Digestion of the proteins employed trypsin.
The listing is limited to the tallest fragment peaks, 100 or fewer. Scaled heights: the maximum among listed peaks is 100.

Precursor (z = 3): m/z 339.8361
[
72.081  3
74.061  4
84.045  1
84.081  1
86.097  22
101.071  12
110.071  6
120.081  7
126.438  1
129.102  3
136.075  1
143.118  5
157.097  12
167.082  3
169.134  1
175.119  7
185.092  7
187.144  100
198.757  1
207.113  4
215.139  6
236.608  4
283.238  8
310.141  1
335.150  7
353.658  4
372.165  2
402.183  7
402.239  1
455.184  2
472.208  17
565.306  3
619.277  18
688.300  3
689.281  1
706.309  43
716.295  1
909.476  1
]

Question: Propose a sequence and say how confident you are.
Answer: TIPSFHC[Carbamidomethyl]R (very strong)

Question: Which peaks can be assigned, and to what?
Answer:
a1 74.061
imm L/I 86.097
imm H 110.071
imm F 120.081
int. PS-CO 157.097
int. PS-H2O 167.082
y1 175.119
int. PS 185.092
a2 187.144
b2 215.139
y3^2 236.608
y4^2 310.141
y2 335.150
y5^2 353.658
int. SFH 372.165
y6^2 402.183
y3-NH3 455.184
y3 472.208
y4 619.277
y5-H2O 688.300
y5-NH3 689.281
y5 706.309

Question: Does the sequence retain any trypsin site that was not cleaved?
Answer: No, none.

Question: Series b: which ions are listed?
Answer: b2.

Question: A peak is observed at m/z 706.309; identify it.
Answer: m/z: 706.309 | Ion: y5 | Description: the last 5 residues (SFHCR), charge 1+